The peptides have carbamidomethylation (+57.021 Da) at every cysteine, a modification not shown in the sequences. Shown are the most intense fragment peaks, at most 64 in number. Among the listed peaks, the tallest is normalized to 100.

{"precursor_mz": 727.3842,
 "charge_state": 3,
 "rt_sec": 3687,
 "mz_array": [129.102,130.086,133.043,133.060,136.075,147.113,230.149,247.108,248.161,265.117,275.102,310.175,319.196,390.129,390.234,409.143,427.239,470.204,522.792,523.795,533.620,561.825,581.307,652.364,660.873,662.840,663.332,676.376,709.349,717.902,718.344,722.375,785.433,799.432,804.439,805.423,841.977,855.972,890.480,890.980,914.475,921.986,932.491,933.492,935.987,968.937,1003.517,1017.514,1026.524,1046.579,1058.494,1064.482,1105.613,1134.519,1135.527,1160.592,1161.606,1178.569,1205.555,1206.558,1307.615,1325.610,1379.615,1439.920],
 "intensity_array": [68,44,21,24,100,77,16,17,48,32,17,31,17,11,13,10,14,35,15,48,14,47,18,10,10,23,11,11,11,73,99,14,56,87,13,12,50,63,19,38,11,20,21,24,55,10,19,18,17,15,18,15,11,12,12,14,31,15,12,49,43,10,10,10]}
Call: IRGQNQRGLVPTNYICYK
Confidence: fairly high
Calculated mass: 2179.1320 Da
Precursor error: -0.6 ppm
Bonds covered: 8 of 17
Protein match: E3 ubiquitin-protein ligase RBBP6 isoform X1 (LOC113491973, A0A7E5V9P8)
Observed mass: 2179.131 Da
Order not shown by the fragments: I1-R7, G8-V10, P11-T12
Fragment matches:
  147.113 y1
  310.175 y2
  470.204 y3
  1058.494 y8
  427.239 b7^2
  561.825 b10^2
  660.873 b12^2
  717.902 b13^2
  799.432 b14^2
  855.972 b15^2
  935.987 b16^2
  1017.514 b17^2
  129.102 y1-18
  130.086 y1-17
  1105.613 b10-17
  652.364 b12-17^2
  133.043 immonium C(cam)
  136.075 immonium Y

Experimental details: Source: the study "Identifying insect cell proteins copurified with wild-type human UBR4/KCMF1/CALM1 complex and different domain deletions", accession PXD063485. Species sampled: Trichoplusia ni. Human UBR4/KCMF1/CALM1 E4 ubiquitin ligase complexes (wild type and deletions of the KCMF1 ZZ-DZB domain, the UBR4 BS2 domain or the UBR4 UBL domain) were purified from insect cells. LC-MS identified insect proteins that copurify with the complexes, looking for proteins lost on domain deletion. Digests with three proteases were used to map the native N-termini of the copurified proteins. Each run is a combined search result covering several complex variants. Protein digestion was performed with trypsin. Mass spectrometer: Orbitrap Exploris 480. Fragmentation method: HCD.